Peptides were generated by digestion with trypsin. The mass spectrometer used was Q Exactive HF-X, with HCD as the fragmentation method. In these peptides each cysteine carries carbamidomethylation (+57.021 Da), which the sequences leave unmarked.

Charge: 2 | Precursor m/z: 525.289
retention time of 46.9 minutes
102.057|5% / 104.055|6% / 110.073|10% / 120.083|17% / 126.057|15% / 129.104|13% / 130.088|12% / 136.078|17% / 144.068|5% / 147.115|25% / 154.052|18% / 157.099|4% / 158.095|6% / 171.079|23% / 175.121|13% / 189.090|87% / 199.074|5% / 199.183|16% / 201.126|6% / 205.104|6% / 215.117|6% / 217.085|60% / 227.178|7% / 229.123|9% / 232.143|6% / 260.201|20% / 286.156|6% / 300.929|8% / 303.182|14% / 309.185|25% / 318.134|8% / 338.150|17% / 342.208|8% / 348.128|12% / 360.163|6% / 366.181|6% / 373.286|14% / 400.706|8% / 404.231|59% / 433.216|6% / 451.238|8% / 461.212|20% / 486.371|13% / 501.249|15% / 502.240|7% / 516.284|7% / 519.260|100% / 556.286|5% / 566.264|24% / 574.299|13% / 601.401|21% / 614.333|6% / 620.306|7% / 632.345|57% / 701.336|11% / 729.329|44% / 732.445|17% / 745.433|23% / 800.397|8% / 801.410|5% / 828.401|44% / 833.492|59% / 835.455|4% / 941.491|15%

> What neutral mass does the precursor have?
Take the m/z, subtract 1.00728, multiply what remains by 2, and you get 1048.563 Da.

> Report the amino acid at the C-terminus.
Lysine, K.

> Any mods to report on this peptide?
No.

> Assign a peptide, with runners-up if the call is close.
1) SETMDIIIK 99%

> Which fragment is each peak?
102.06: imm. E, 104.06: imm. M, 129.10: y1-H2O, 130.09: y1-NH3, 147.12: y1, 189.09: a2, 199.07: b2-H2O, 217.09: b2, 260.20: y2, 318.13: b3, 342.21: internal DII, 348.13: internal TMD, 360.16: internal MDI, 373.29: y3, 461.21: internal TMDI, 486.37: y4, 516.28: precursor-H2O++, 601.40: y5, 732.45: y6, 833.49: y7

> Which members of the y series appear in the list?
y1, y2, y3, y4, y5, y6 and y7.

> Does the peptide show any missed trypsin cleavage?
There are none.

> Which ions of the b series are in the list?
b2 and b3.